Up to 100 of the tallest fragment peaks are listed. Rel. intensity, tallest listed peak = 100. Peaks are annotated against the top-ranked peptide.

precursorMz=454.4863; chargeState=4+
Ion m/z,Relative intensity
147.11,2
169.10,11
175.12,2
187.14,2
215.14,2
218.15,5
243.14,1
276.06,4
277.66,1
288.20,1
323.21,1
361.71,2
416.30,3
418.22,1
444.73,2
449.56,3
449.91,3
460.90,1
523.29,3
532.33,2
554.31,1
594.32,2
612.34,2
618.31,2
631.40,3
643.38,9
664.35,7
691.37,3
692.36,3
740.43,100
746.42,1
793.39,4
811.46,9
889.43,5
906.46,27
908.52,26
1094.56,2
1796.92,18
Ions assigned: y1 at 175.12, y4++ at 277.66, y2 at 288.20, y11+++ at 449.91, y4 at 554.31, y9 at 1094.56
Matches: {"QPNQPRPADKEHELR": 0.90}
Modifications: none
Calculated monoisotopic mass: 1813.9183 Da
Intensity explained: 4%
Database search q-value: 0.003
Protein match: RNA binding motif protein 6 (Rbm6, S4R1W5)
Location: 588-602
Stretches of unproven order: Q1-Q4, P5-R6, P7-E11, H12-E13

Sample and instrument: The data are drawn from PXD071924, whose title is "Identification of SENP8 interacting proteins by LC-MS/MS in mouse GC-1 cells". Taxonomy: Mus musculus. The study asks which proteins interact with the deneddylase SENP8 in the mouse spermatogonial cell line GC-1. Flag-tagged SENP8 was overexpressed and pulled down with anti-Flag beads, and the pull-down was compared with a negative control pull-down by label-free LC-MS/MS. Conditions of this sample: strain: GC-1 spermatogonial cell line; material: cell lysate; extract: anti-Flag immunoprecipitation, in-gel digest. Proteins were subjected to digestion with trypsin. The data come from Orbitrap Fusion Lumos. Charge deconvolution was applied to those fragments whose charge was readable.